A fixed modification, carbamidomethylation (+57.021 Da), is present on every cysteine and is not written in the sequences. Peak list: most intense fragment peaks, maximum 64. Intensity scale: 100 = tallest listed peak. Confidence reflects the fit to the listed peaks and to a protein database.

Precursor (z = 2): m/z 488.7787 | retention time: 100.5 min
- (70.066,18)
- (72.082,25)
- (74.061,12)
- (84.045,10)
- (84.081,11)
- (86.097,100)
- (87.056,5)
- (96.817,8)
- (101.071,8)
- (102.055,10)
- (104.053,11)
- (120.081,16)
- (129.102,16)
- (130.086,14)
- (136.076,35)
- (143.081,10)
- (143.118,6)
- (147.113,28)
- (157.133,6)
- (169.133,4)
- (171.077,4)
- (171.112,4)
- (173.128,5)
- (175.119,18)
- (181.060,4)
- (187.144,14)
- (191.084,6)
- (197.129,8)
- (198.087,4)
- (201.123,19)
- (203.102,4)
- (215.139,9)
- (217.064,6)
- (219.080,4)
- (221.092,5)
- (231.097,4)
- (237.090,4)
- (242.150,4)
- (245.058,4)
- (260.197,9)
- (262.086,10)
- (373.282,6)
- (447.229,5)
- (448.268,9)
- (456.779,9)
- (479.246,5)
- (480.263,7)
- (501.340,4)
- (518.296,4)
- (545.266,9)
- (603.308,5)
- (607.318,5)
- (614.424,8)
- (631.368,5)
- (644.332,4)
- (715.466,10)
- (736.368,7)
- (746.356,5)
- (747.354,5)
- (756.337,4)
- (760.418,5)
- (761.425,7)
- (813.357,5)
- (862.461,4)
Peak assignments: 147.113 y1, 260.197 y2, 373.282 y3, 501.340 y4, 614.424 y5, 715.466 y6, 262.086 b2, 129.102 y1-H2O, 130.086 y1-NH3, 198.087 b2-CH4SO, 245.058 b2-NH3, 456.779 precursor-CH4SO²⁺, 480.263 precursor-NH3²⁺, 74.061 Imm-T, 84.045 Imm-Q-NH3, 84.081 Imm-K-NH3, 86.097 Imm-L/I, 87.056 Imm-N, 101.071 Imm-Q, 104.053 Imm-M
Candidate: M(ox)NTLQLIK
Conf.: firm
Runners-up: none in contention
Modified residues: oxidation on M1; Calculated mass: 975.5423 Da; Mass error: +0.6 ppm; Matched intensity: 45%; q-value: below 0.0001; Order taken from the database: M1-N2

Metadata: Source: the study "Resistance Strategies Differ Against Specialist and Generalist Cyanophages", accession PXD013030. The sample: organism: Synechococcus; treatment: cyanophage infection. Digestion protease: trypsin. MS instrument: Q Exactive | fragmentation: HCD.